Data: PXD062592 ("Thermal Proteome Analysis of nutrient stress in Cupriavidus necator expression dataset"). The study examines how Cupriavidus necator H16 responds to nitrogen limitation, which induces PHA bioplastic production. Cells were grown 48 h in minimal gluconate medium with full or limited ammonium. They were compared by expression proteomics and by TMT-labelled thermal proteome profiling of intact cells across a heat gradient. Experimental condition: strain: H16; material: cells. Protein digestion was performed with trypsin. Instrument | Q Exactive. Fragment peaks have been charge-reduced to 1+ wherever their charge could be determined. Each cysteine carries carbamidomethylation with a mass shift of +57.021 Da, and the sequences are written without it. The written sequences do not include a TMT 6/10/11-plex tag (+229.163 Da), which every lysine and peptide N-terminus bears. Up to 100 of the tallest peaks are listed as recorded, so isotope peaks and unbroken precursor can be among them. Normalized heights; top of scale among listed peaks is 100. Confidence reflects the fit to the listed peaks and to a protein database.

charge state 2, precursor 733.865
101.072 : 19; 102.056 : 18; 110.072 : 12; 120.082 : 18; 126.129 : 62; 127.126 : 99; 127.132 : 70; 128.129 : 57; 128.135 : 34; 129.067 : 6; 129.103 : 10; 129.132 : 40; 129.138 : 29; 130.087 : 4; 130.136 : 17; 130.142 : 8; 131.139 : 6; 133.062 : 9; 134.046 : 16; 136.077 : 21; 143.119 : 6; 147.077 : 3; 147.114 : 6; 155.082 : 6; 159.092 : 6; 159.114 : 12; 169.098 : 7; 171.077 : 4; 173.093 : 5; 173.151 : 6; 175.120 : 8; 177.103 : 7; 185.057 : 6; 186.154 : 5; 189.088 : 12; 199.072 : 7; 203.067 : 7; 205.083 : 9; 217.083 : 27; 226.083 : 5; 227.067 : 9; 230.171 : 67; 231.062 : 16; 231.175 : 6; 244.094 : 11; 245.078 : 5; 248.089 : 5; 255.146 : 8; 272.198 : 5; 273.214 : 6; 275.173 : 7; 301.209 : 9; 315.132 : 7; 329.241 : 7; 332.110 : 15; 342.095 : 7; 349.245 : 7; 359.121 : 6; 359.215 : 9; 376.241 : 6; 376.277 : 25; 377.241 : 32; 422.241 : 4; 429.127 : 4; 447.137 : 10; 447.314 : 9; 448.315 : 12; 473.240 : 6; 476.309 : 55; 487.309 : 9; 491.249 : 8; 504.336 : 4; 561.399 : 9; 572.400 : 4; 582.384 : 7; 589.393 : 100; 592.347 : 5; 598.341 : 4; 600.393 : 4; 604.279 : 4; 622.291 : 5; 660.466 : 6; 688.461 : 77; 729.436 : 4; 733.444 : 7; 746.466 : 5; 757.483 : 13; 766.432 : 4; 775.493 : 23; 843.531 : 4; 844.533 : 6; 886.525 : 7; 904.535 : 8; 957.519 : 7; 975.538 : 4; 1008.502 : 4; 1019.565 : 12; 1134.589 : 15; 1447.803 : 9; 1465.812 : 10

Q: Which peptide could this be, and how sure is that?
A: FVLVSEDDQAD
Est. probability: 99%
Could also be: none found

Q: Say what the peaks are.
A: 101.072: immonium Q | 102.056: immonium E | 120.082: immonium F | 126.129: reporter | 127.126: reporter | 127.132: reporter | 128.129: reporter | 128.135: reporter | 129.132: reporter | 129.138: reporter | 130.136: reporter | 130.142: reporter | 131.139: reporter | 134.046: y1 | 205.083: y2 | 230.171: cleaved tag | 231.175: cleaved tag isotope | 315.132: y3-H2O | 332.110: internal-SED | 349.245: a1 | 359.121: internal-DDQ | 377.241: b1 | 447.137: internal-SEDD | 448.315: a2 | 476.309: b2 | 561.399: a3 | 589.393: b3 | 660.466: a4 | 688.461: b4 | 757.483: b5-H2O | 775.493: b5 | 886.525: b6-H2O | 904.535: b6 | 1019.565: b7 | 1134.589: b8

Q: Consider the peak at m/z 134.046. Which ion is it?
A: The ion observed at m/z 134.046 is y1. It represents the last residue (D), charge 1+.